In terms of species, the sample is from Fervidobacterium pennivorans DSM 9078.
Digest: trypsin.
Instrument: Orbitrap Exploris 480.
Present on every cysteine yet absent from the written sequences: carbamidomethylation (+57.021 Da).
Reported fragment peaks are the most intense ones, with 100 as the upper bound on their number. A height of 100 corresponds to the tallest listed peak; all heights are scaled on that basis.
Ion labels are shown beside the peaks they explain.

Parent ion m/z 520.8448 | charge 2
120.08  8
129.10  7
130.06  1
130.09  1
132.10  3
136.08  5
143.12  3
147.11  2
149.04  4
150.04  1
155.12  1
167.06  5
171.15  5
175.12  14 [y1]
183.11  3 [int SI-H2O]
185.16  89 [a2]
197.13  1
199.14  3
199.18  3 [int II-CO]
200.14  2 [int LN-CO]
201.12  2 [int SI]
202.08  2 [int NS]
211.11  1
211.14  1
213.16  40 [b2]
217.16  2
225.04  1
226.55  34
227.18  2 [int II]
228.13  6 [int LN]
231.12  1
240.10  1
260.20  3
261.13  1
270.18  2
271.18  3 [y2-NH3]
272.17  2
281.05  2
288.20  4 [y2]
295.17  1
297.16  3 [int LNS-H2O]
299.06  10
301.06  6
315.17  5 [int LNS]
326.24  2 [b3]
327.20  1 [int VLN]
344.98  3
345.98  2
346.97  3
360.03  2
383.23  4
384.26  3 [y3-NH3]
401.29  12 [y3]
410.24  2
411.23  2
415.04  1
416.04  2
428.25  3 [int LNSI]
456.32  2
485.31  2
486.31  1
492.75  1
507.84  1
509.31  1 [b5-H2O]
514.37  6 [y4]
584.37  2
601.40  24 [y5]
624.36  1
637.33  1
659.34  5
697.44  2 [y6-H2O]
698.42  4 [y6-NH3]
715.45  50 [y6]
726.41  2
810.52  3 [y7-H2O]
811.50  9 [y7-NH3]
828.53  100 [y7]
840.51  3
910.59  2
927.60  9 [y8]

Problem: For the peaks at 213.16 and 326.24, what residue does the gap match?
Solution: Difference 113.08, in line with leucine or isoleucine (L/I) (residue mass 113.08).

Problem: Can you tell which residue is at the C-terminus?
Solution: Residue: arginine (R).

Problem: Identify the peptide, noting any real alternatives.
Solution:
#1 LVLNSIIIR [99%]

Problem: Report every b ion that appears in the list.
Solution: b2 and b3.

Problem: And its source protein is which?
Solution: UDP-N-acetylglucosamine--N-acetylmuramyl-(pentapeptide) pyrophosphoryl-undecaprenol N-acetylglucosamine transferase (murG, H9UEK2), residues 90 to 98.